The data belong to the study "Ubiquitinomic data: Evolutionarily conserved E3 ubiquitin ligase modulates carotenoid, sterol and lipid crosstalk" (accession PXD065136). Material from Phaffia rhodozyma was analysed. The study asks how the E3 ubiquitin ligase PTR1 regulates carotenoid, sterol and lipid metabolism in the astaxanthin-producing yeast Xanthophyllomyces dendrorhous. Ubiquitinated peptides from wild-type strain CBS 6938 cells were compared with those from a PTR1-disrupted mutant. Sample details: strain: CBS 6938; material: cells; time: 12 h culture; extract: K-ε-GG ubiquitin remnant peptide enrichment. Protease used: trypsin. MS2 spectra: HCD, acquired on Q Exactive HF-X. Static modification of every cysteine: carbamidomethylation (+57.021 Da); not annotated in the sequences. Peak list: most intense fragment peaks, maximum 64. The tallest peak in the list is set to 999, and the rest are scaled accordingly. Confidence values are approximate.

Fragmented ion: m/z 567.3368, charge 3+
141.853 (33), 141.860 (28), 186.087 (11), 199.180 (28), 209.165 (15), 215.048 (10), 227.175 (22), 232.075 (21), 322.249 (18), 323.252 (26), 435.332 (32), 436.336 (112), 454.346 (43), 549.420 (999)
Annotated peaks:
  227.175 b2
  209.165 b2-H2O
  322.249 b3-H2O
  435.332 b4-H2O
  199.180 a2
Ranked matches:
* LLLLGAGESGK[GG]STVLK - low
* LLLLGAGESGKSTVLK[GG] - very low
The fragments leave the site open.
Neutral mass: 1698.989 Da